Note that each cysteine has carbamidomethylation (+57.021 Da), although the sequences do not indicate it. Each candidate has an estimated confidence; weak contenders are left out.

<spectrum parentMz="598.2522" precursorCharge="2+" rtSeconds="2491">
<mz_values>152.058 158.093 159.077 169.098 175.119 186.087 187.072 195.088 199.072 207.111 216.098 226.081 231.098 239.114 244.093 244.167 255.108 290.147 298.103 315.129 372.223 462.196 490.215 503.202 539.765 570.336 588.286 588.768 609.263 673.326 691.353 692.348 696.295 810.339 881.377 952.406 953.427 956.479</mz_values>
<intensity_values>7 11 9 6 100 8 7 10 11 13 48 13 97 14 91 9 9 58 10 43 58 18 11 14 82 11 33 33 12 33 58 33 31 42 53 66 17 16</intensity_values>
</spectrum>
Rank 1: NEAANSFGDDR
Assignment confidence: almost certain
Competing matches: n/a
PTMs: none | Mass error: -0.2 ppm | Bonds covered: 8 of 10 | Source protein: Propionyl-CoA carboxylase alpha chain (pccA, Q5LUF3) | Species: Ruegeria pomeroyi | Residues the ladder does not order: N1-E2, G8-D9
Annotation:
175.119 y1
290.147 y2
462.196 y4
609.263 y5
696.295 y6
810.339 y7
881.377 y8
952.406 y9
244.093 b2
315.129 b3
158.093 y1-NH3
226.081 b2-H2O
298.103 b3-NH3
216.098 a2
186.087 AN internal

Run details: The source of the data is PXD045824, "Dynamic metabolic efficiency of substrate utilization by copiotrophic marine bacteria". The study covers Alteromonas macleodii and Ruegeria pomeroyi DSS-3. Sample conditions: strain: DSS-3; material: cells; medium: acetate. The digestion used trypsin. Spectrometer: Orbitrap Fusion.